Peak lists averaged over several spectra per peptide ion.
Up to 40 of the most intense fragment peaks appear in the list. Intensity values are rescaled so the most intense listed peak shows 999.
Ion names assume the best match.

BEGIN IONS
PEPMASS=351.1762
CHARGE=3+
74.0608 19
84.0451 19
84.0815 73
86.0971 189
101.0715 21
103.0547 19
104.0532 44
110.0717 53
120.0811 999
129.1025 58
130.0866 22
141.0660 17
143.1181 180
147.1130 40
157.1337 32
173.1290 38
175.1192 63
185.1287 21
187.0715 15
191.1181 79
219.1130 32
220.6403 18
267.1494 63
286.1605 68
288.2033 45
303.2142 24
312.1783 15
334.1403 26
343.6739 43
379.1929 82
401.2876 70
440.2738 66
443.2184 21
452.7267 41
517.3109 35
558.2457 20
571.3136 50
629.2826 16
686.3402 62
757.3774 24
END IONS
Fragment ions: 74.0608 -> y1++, 84.0815 -> imm. K-NH3, 104.0532 -> imm. M, 110.0717 -> imm. H, 120.0811 -> imm. F, 129.1025 -> y1-H2O+, 130.0866 -> y1-NH3+, 147.1130 -> y1+, 187.0715 -> internal AD, 191.1181 -> internal FA-CO, 219.1130 -> internal FA, 220.6403 -> y3++, 267.1494 -> a2+, 286.1605 -> y4++, 303.2142 -> y2+, 334.1403 -> internal FAD, 343.6739 -> y5++, 379.1929 -> y6++, 440.2738 -> y3+, 452.7267 -> y7++, 571.3136 -> y4+, 686.3402 -> y5+, 757.3774 -> y6+
Likeliest peptide: FFADMHRK
Match probability: 99%
Formula: C48H70N14O11S
Calculated mass: 1050.5069 Da
Order taken from the database: none

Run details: The sample was obtained from Escherichia coli. The technique used to fragment the peptides was HCD.